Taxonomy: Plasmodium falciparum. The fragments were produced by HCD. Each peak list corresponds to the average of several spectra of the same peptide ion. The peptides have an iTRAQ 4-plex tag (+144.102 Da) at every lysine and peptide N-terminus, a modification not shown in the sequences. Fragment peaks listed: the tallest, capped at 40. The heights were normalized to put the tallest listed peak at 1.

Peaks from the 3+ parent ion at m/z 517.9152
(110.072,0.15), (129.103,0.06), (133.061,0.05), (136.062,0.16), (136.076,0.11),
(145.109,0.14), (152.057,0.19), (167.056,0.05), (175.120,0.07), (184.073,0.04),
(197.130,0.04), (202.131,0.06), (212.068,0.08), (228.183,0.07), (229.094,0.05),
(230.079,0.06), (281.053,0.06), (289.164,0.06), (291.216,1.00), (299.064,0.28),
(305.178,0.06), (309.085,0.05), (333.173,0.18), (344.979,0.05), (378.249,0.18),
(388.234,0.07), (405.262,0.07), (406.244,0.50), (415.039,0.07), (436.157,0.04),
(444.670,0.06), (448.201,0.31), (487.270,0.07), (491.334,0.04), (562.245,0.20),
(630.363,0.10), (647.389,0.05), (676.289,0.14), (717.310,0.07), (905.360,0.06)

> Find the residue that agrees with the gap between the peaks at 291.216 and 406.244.
That is a gap of 115.028, so it matches aspartate (D) (residue mass 115.027).

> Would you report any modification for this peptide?
None to report.

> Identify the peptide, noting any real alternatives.
GMDNNNDQLDK 0.99

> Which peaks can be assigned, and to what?
ion	m/z
cleaved tag	145.109
b1	202.131
int(NN)	229.094
int(DN)	230.079
y1	291.216
a2	305.178
b2	333.173
y2-H2O	388.234
y2	406.244
b3	448.201
b4	562.245
y4-NH3	630.363
y4	647.389
b5	676.289
b7	905.360

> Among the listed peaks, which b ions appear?
b1, b2, b3, b4, b5 and b7.

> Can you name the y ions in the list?
y1, y2 and y4.

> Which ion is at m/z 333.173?
Ion b2 is the peak at m/z 333.173: the first 2 residues (GM), charge 1+.